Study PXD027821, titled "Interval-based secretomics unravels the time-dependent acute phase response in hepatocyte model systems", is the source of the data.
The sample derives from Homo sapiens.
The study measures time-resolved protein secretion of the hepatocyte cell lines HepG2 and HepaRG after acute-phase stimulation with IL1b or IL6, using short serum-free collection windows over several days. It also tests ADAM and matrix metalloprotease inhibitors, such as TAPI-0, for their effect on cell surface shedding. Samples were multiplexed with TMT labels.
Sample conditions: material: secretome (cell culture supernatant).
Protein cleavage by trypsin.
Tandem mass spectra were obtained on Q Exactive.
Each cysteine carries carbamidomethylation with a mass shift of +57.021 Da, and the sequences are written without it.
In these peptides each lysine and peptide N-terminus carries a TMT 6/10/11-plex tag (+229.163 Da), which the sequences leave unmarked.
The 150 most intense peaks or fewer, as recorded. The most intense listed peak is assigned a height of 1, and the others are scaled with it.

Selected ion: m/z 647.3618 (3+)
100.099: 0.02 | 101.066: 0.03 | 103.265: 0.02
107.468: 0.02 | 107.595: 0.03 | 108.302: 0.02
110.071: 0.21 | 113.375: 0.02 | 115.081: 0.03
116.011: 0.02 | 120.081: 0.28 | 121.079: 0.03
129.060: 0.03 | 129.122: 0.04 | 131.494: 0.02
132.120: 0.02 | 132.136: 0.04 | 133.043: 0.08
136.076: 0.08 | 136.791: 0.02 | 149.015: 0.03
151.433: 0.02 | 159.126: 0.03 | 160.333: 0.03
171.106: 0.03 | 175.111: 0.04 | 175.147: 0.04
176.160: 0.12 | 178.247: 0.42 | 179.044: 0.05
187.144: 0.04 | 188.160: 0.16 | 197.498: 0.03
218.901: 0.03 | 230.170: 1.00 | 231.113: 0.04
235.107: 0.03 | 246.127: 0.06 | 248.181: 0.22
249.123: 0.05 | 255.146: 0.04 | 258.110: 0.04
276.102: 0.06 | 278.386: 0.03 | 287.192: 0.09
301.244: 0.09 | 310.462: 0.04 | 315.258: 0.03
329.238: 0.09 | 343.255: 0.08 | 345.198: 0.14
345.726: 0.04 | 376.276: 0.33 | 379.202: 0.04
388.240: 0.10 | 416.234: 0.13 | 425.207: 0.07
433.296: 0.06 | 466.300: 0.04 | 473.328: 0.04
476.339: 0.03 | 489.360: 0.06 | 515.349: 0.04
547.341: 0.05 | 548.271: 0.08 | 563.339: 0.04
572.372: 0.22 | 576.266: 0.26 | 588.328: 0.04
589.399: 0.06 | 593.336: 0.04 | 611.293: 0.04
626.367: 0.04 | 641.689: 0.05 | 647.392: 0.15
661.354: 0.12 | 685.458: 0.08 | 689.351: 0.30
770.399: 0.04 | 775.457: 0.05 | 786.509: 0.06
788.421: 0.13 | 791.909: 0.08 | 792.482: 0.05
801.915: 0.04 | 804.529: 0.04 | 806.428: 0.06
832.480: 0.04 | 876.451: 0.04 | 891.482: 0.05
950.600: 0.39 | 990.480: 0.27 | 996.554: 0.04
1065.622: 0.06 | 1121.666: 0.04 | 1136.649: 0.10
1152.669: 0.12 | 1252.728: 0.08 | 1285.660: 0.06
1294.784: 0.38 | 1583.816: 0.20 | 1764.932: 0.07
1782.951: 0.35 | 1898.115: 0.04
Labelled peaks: 376.276: y1, 589.399: y3, 950.600: y6, 1065.622: y7, 1152.669: y8, 626.367: y9(2+), 287.192: b1, 416.234: b2, 576.266: b3, 689.351: b4, 788.421: b5, 990.480: b7, 515.349: y2-17, 572.372: y3-17, 685.458: y4-17, 786.509: y5-17, 770.399: b5-18, 388.240: a2, 548.271: a3, 661.354: a4, 641.689: prec-17(3+), 120.081: F immonium, 133.043: C(cam) immonium, 230.170: intact tag
Best match: GECIVSDFTIGRK
Estimated confidence: 99%
Modifications: only the fixed ones
Monoisotopic mass: 1939.0603 Da
Share of listed intensity explained: 45%
Bond coverage: 9 of 12
Residues the ladder does not order: F8-I10, G11-R12